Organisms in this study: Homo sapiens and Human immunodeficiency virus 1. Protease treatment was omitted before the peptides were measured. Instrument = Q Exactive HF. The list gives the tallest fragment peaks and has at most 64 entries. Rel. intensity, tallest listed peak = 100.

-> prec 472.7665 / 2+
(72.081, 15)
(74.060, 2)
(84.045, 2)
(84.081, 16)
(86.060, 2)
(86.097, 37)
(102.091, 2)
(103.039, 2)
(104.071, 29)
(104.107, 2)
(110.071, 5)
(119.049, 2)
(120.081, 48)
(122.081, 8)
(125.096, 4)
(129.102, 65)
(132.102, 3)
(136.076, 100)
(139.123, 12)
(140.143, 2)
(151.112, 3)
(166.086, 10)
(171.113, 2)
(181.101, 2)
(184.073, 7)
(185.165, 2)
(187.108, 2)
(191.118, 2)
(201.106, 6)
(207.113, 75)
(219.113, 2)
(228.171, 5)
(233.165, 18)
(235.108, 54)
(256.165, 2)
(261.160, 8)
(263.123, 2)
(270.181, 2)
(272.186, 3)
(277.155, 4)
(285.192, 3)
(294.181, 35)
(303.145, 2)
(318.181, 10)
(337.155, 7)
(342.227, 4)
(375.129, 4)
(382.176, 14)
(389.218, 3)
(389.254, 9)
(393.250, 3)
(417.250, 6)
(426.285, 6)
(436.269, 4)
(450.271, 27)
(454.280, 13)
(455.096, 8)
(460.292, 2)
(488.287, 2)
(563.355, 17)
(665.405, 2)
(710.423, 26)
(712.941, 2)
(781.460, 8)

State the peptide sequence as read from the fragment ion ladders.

For the precursor at m/z 472.7665 in charge state 2+, the neutral mass is 943.518 Da.

y ladder as read from the C-terminus, with water plus a proton (19.018) as the base:
y1 166.086: +147.068 = F
y2 294.181: +128.095 = K
y3 393.250: +99.069 = V
y4 450.271: +57.021 = G
y5 563.355: +113.084 = L/I
y6 710.423: +147.068 = F
y7 781.460: +71.037 = A
From: last y ion; to: whole peptide (MH+); difference: 163.07 = Y

b ions in order from the N-terminus, measured from a proton (1.007):
b2 235.108: +234.101 = possibly A + Y, or F + S, or H + P (order not shown)
b3 382.176: +147.068 = F

The peptide assignment is YAFIGVKF, for which the calculated mass is 943.517 Da. The ladders do not distinguish L from I.

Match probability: 99%
What each peak is: 136.076 is Imm-Y, 207.113 is a2, 235.108 is b2, 120.081 is Imm-F, 86.097 is Imm-L/I, 294.181 is y2, 450.271 is y4, 710.423 is y6, 233.165 is internal FI-CO, 563.355 is y5, 84.081 is Imm-K-NH3, 72.081 is Imm-V, 382.176 is b3, 166.086 is y1, 318.181 is internal FIG, 781.460 is y7, 261.160 is internal FI, 417.250 is internal FIGV, 228.171 is internal VK, 277.155 is y2-NH3, 389.218 is internal AFIG, 393.250 is y3, 285.192 is internal GVK, 191.118 is internal AF-CO, 171.113 is internal IG, 270.181 is internal IGV, 219.113 is internal AF